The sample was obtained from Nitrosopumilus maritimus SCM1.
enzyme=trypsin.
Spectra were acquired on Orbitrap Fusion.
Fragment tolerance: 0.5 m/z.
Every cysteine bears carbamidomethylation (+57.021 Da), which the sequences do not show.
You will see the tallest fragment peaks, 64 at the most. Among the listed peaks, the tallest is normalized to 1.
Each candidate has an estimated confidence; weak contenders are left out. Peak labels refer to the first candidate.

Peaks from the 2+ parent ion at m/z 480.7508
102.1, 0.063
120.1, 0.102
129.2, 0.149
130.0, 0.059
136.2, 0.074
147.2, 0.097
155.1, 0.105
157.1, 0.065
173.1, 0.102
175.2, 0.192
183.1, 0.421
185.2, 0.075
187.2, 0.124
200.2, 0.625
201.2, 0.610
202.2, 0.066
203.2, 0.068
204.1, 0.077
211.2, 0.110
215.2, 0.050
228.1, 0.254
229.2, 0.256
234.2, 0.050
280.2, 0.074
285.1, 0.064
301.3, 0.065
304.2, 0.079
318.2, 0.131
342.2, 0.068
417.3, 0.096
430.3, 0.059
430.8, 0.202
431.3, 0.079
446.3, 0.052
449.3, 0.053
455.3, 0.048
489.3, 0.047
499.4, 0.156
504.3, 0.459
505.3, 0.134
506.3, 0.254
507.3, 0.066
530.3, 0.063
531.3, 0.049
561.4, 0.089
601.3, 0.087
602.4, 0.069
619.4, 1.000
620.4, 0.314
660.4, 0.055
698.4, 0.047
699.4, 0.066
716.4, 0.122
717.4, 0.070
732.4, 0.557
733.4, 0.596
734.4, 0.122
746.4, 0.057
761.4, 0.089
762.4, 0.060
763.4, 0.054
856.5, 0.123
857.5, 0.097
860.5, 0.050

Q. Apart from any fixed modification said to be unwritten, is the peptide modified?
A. None to report.

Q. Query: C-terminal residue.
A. Lysine, i.e. K.

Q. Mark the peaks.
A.
147.2: y1
204.1: y2
318.2: y3
449.3: y4
506.3: y5
619.4: y6
733.4: y7
228.1: b2
342.2: b3
455.3: b4
129.2: y1-H2O
187.2: y2-NH3
301.3: y3-NH3
489.3: y5-NH3
601.3: y6-H2O
716.4: y7-NH3
211.2: b2-NH3
200.2: a2
507.3: y5 isotope
620.4: y6 isotope
717.4: y7-NH3 isotope
734.4: y7 isotope

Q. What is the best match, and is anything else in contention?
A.
1. NLNLGMNGK | 0.99

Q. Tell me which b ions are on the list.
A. b2, b3 and b4.

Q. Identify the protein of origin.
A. Glyoxylate reductase (Nmar_0412, A9A5A9), residues 306 to 314.